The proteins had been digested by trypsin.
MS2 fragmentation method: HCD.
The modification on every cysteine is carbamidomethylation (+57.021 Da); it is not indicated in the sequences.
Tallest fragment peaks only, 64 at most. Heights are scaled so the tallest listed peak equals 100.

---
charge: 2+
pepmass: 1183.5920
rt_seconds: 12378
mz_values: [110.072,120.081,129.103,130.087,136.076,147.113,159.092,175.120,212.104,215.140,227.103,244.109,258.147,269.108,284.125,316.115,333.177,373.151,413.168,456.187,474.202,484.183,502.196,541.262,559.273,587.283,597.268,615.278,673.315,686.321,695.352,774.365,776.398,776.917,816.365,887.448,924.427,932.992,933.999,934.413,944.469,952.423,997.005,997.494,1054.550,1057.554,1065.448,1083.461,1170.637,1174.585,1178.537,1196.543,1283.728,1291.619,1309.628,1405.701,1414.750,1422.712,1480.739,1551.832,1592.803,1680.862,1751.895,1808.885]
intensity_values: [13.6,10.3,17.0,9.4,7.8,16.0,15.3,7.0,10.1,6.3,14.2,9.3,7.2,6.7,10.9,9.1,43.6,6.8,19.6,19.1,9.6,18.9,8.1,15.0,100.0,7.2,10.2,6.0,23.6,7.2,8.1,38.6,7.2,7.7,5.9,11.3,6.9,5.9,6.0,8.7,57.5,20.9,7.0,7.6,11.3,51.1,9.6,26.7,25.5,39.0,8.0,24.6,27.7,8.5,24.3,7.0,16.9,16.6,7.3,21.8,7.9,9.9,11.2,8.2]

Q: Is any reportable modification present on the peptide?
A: No, none to report.

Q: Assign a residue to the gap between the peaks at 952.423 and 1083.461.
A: Difference 131.038, in line with methionine (M) (residue mass 131.040).

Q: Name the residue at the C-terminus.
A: Lysine (K).

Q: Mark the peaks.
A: 147.113 = y1 +K; 333.177 = y3 +GE; 559.273 = y5 +PE; 673.315 = y6 +N; 774.365 = y7 +T; 887.448 = y8 +I; 944.469 = y9 +G; 1057.554 = y10 +L; 1170.637 = y11 +I; 1283.728 = y12 +L; 1414.750 = y13 +M; 1551.832 = y14 +H; 1680.862 = y15 +E; 1751.895 = y16 +A; 932.992 = y17^2 +L; 1054.550 = y19^2 +GW; 316.115 = b3 +EEG; 502.196 = b4 +W; 615.278 = b5 +L; 686.321 = b6 +A; 952.423 = b8 +EH; 1083.461 = b9 +M; 1196.543 = b10 +L; 1309.628 = b11 +I; 1422.712 = b12 +L; 1592.803 = b14 +GI; 129.103 = y1-H2O; 130.087 = y1-NH3; 258.147 = y2-H2O; 541.262 = y5-H2O; 484.183 = b4-H2O; 597.268 = b5-H2O; 934.413 = b8-H2O; 1065.448 = b9-H2O; 1178.537 = b10-H2O; 1291.619 = b11-H2O; 474.202 = a4; 587.283 = a5; 924.427 = a8; 1174.585 = prec-H2O^2; 212.104 = int NP; 215.140 = int IT; 227.103 = int PE; 244.109 = int GW; 269.108 = int HM; 284.125 = int PEG; 373.151 = int EGW; 413.168 = int PEGE; 110.072 = imm. H; 159.092 = imm. W

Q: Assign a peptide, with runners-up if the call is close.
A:
* EEGWLAEHMLILGITNPEGEK, 0.99

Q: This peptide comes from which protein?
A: Phosphoenolpyruvate carboxykinase, cytosolic [GTP] (PCK1, P35558), residues 257 to 277.

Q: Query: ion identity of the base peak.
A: The ion y5 accounts for m/z 559.273: the last 5 residues (PEGEK), charge 1+.

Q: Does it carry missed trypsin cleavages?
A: Missed sites: 0.

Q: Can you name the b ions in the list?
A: b3, b4, b5, b6, b8, b9, b10, b11, b12 and b14.